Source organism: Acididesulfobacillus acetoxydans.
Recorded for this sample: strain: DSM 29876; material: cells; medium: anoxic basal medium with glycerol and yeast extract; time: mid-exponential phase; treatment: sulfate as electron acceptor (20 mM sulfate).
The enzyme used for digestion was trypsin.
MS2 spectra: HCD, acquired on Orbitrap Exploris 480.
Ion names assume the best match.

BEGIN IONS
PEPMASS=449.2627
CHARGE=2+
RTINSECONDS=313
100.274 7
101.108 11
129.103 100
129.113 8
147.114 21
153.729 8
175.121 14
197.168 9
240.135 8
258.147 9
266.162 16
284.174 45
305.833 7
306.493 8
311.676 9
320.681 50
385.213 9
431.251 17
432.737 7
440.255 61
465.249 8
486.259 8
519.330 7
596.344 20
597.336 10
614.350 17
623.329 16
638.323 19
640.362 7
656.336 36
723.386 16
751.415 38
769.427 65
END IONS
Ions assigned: 147.11 (y(1) +K), 284.17 (y(2) +H), 656.34 (y(5) +EKD), 769.43 (y(6) +L), 385.21 (y(6)^2+), 614.35 (b(5)), 751.42 (b(6) +H), 129.10 (y(1)-H2O), 266.16 (y(2)-H2O), 638.32 (y(5)-H2O), 596.34 (b(5)-H2O), 597.34 (b(5)-NH3), 101.11 (a(1)), 440.26 (parent-H2O^2+), 240.14 (int(EK-H2O)), 258.15 (int(EK)), 486.26 (int(LEKD))
Proposed sequence: KLEKDHK
Confidence: 0.95
Modified residues: none | Molecular formula: C39H68N12O12 | Backbone bonds with an ion: 4 of 6 | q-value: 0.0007 | Protein match: Ribosome-recycling factor (frr, A0A8S0WHA8) | Location: 141-147 | Protein's organism: Acididesulfobacillus acetoxydans